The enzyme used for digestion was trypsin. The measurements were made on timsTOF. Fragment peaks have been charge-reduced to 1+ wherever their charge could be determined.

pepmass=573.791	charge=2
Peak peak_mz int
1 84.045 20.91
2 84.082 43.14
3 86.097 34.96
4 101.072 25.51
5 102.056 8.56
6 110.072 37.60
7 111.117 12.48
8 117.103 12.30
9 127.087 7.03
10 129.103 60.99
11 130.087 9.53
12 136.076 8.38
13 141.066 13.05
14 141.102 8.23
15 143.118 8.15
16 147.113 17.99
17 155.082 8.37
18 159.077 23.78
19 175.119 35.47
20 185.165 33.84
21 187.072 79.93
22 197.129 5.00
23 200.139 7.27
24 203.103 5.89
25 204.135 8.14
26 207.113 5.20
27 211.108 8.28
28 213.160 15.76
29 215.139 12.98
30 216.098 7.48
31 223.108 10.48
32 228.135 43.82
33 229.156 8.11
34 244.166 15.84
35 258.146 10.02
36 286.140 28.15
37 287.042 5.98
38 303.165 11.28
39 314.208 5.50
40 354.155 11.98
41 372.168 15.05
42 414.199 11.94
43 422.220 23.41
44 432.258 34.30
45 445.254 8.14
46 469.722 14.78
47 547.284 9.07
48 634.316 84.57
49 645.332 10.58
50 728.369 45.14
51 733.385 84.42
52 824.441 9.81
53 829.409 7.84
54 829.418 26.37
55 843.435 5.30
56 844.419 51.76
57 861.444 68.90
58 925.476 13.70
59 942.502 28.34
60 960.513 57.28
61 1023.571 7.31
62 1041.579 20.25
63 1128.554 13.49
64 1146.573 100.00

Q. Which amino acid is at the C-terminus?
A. Arginine, written R.

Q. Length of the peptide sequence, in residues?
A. The peptide is 10 residues long.

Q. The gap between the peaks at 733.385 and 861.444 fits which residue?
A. Between the peaks lies a gap of 128.059, matching glutamine (Q), for which the residue mass is 128.059.

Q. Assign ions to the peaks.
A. y1 (175.119), y3 (432.258), y4 (547.284), y5 (634.316), y6 (733.385), y7 (861.444), y8 (960.513), b2 (187.072), b3 (286.140), b4 (414.199), y7-NH3 (844.419), y8-H2O (942.502), a2 (159.077), a3 (258.146), parent (1146.573), int VQ-CO (200.139), int VQ (228.135), immonium E-H2O (84.045), immonium K-NH3 (84.082), immonium Q (101.072), immonium E (102.056)

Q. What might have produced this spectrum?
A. GEVQVSDKER [very strong]

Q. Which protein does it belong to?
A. Ribosome maturation protein SBDS (Sbds, P70122), residues 91 to 100.